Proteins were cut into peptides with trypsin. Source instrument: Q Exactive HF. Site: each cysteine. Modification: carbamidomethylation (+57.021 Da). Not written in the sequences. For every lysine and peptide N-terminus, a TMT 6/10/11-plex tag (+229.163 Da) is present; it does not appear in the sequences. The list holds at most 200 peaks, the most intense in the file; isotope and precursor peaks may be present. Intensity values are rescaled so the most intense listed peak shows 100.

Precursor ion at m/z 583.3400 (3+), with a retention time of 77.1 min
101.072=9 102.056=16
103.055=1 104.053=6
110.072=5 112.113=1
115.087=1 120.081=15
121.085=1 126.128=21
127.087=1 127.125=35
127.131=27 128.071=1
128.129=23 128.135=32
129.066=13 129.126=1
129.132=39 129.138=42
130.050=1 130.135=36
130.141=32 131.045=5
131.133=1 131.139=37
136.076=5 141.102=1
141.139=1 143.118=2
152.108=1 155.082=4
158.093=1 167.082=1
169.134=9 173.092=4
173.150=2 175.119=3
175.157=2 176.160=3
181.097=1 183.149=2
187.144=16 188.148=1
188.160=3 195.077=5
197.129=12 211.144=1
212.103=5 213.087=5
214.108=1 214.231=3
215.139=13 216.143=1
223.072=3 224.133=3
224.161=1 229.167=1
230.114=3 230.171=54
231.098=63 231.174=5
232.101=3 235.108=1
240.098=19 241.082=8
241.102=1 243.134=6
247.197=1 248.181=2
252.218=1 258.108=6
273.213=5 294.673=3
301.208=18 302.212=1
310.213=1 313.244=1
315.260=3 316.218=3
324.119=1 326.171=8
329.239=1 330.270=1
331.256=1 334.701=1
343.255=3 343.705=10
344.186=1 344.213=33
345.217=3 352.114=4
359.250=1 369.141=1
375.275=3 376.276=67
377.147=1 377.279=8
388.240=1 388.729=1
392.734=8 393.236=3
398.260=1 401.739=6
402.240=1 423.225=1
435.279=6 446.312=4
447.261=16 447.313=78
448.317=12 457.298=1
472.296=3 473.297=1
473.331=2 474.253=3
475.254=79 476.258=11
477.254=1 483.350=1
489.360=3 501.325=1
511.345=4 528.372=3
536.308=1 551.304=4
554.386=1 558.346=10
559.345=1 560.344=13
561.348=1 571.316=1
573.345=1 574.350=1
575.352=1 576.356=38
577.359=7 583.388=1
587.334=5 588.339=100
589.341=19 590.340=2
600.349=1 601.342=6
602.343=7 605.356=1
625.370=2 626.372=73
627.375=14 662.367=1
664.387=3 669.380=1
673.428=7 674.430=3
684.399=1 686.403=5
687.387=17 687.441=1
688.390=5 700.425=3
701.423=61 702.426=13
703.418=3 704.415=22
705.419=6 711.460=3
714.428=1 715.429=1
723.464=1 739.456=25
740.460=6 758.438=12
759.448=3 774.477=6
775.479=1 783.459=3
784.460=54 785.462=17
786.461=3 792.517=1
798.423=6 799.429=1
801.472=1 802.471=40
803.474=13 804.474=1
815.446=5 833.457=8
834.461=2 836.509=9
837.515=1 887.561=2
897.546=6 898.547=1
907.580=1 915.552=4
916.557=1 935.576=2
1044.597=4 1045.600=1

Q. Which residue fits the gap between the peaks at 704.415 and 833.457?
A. Subtraction gives 129.042, which matches the residue mass of glutamate (E) (129.043).

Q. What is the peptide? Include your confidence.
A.
1. NMLLTLEQEAK (confidence 99%)

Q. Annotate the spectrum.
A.
101.072	imm(Q)
102.056	imm(E)
104.053	imm(M)
126.128	reporter
127.125	reporter
127.131	reporter
128.129	reporter
128.135	reporter
129.126	reporter
129.132	reporter
129.138	reporter
130.135	reporter
130.141	reporter
131.133	reporter
131.139	reporter
187.144	int LT-CO
188.148	int LT-CO iso1
197.129	int LT-H2O
215.139	int LT
216.143	int LT iso1
224.161	y2++
230.114	int EQ-CO
230.171	intact tag
231.174	intact tag iso1
240.098	int EQ-H2O
241.102	int EQ-H2O iso1
243.134	int LE
258.108	int EQ
316.218	a1+
343.705	y4-H2O++
344.213	b1+
345.217	b1+ iso1
359.250	y1-NH3+
376.276	y1+
377.279	y1+ iso1
447.261	a2+
447.313	y2+
448.317	y2+ iso1
475.254	b2+
476.258	b2+ iso1
558.346	y3-H2O+
559.345	y3-H2O+ iso1
560.344	a3+
561.348	a3+ iso1
571.316	b3-NH3+
576.356	y3+
577.359	y3+ iso1
588.339	b3+
589.341	b3+ iso1
590.340	b3+ iso2
673.428	a4+
674.430	a4+ iso1
684.399	b4-NH3+
686.403	y4-H2O+
687.387	y4-NH3+
688.390	y4-NH3+ iso1
701.423	b4+
702.426	b4+ iso1
704.415	y4+
705.419	y4+ iso1
774.477	a5+
775.479	a5+ iso1
784.460	b5-H2O+
785.462	b5-H2O+ iso1
786.461	b5-H2O+ iso2
802.471	b5+
803.474	b5+ iso1
804.474	b5+ iso2
815.446	y5-H2O+
833.457	y5+
834.461	y5+ iso1
887.561	a6+
897.546	b6-H2O+
898.547	b6-H2O+ iso1
915.552	b6+
916.557	b6+ iso1
1044.597	b7+
1045.600	b7+ iso1

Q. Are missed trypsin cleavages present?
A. No missed sites.

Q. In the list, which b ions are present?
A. b1, b2, b3, b4, b5, b6 and b7.

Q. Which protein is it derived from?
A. Large ribosomal subunit protein uL29m (Mrpl47, Q8K2Y7), residues 112 to 122.